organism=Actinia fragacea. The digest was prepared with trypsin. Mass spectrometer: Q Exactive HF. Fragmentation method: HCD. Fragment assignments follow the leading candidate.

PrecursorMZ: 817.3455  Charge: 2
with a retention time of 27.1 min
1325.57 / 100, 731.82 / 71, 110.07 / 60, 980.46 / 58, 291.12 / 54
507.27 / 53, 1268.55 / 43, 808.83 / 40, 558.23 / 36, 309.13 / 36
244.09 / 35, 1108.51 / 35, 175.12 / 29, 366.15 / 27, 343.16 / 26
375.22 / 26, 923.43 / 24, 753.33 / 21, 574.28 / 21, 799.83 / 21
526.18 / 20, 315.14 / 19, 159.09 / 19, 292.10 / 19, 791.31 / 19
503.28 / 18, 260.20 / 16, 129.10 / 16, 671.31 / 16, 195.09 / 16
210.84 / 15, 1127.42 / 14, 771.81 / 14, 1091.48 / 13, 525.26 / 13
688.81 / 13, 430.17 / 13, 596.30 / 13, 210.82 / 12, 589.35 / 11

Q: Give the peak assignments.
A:
175.12 → y(1) +R
507.27 → y(4) +NAF
753.33 → y(6) +MD
923.43 → y(8) +GL
980.46 → y(9) +G
1108.51 → y(10) +Q
1268.55 → y(11) +C[+57.0215]
1325.57 → y(12) +G
731.82 → y(13)++ +H
309.13 → b(3) +GNH
366.15 → b(4) +G
526.18 → b(5) +C[+57.0215]
1127.42 → b(11)
1091.48 → y(10)-NH3
291.12 → b(3)-H2O
292.10 → b(3)-NH3
808.83 → p-NH3++
195.09 → HG internal
110.07 → immonium H

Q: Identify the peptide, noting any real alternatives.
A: GNHGC[+57.0215]QGGLMDNAFR
Conf.: confident

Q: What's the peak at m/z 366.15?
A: m/z 366.15 = b(4); the first 4 residues (GNHG), charge 1+.

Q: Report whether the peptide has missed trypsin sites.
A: There are none.